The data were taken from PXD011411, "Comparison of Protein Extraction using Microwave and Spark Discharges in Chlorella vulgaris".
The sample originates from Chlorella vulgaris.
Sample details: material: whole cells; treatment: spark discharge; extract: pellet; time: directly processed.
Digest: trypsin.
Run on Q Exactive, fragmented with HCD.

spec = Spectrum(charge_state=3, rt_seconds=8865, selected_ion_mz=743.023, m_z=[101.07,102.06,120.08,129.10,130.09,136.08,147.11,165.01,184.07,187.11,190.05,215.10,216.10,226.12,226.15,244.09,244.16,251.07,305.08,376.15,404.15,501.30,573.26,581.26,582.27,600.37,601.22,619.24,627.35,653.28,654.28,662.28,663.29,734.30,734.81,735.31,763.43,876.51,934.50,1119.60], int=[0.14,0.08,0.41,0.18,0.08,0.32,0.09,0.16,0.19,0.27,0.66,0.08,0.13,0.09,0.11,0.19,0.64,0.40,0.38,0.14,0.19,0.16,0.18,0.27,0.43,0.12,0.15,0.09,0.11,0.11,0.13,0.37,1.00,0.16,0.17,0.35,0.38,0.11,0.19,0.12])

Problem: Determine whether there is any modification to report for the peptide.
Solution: Yes. On the peptide: acetylation on the N-terminus and oxidation on M1.

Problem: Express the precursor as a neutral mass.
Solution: 2226.047 Da, obtained as 3 × (m/z − 1.00728).

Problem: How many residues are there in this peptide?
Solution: The peptide is 20 residues long.

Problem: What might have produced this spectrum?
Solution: [Acetyl]-M[Oxidation]DVNTFAGDVDQIYVSGLPK - confident

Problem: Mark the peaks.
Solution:
190.05: b1
244.16: y2
120.08: imm F
305.08: b2
763.43: y7
136.08: imm Y
187.11: internal-VS
404.15: b3
244.09: internal-DQ
129.10: y1-H2O
501.30: y5
601.22: b5-H2O
376.15: a3
101.07: imm Q
216.10: internal-NT
600.37: y6
1119.60: y10
226.15: y2-H2O
876.51: y8
147.11: y1
619.24: b5
215.10: internal-DV
130.09: y1-NH3

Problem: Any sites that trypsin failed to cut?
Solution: Missed sites: 0.

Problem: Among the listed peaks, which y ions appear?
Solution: y1, y2, y5, y6, y7, y8 and y10.

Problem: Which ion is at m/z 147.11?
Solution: The ion at m/z 147.11 is y1, corresponding to the last residue (K), charge 1+.

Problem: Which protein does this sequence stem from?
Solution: Uncharacterized protein (D9Q98_006490, A0A9D4TKP3), residues 1 to 20.